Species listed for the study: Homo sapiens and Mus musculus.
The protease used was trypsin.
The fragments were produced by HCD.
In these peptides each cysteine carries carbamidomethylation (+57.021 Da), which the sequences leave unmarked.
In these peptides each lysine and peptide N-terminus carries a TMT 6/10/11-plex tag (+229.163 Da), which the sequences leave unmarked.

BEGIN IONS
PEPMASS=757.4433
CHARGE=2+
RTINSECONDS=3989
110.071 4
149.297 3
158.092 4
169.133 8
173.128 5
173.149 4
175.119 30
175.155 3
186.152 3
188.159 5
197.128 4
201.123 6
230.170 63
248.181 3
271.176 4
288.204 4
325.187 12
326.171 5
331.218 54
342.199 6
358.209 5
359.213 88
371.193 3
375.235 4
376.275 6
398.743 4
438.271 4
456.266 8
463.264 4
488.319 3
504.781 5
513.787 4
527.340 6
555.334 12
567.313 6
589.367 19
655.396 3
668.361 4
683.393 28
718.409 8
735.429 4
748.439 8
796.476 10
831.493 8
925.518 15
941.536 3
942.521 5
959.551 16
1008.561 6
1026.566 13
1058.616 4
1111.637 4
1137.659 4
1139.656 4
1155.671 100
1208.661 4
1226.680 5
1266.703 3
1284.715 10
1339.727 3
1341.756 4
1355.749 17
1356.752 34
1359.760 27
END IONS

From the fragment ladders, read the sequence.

The precursor, m/z 757.4433 with charge state 2+, has neutral mass 1512.872 Da.

y ladder from the C-terminus, baseline water + proton = 19.018:
y1 175.119: +156.101 = R
y2 288.204: +113.085 = L/I
y3 375.235: +87.031 = S
y4 488.319: +113.084 = L/I
y5 589.367: +101.048 = T
y6 718.409: +129.042 = E
y7 831.493: +113.084 = L/I
y8 959.551: +128.058 = Q
y9 1058.616: +99.065 = V
y10 1155.671: +97.055 = P
Step from the final y ion to the whole peptide (MH+): 358.21 = E with the terminal +229.16

b series, read from the N-terminus, beginning at a proton (1.007):
b1 359.213: +358.206 = E with the terminal +229.16
b2 456.266: +97.053 = P
b3 555.334: +99.068 = V
b4 683.393: +128.059 = Q
b5 796.476: +113.083 = L/I
b6 925.518: +129.042 = E
b7 1026.566: +101.048 = T
b8 1139.656: +113.090 = L/I
b9 1226.680: +87.024 = S
Last b -> MH+ - H2O (whole peptide): 269.19 = a gap that could be L/I + R

matched_peptide = EPVQLETLSIR; calculated_mass = 1512.871 Da. Telling L from I takes more than these masses.

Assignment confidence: 99%
Fragment annotation:
- 1155.671: y10+
- 359.213: b1+
- 230.170: cleaved tag
- 331.218: a1+
- 175.119: y1+
- 683.393: b4+
- 589.367: y5+
- 959.551: y8+
- 925.518: b6+
- 1026.566: b7+
- 325.187: internal-PVQ
- 555.334: b3+
- 796.476: b5+
- 831.493: y7+
- 748.439: parent-H2O++
- 456.266: b2+
- 169.133: internal-PV-CO
- 718.409: y6+
- 201.123: internal-LS
- 527.340: a3+
- 567.313: internal-PVQLE
- 1008.561: b7-H2O+
- 173.128: internal-LS-CO
- 1226.680: b9+
- 358.209: y3-NH3+
- 942.521: y8-NH3+
- 1139.656: b8+
- 438.271: internal-PVQL
- 158.092: y1-NH3+
- 375.235: y3+
- 197.128: internal-PV
- 1058.616: y9+
- 668.361: internal-PVQLET
- 288.204: y2+
- 271.176: y2-NH3+
- 1208.661: b9-H2O+
- 1137.659: y10-H2O+
- 941.536: y8-H2O+
- 655.396: a4+
- 488.319: y4+
- 371.193: internal-QLE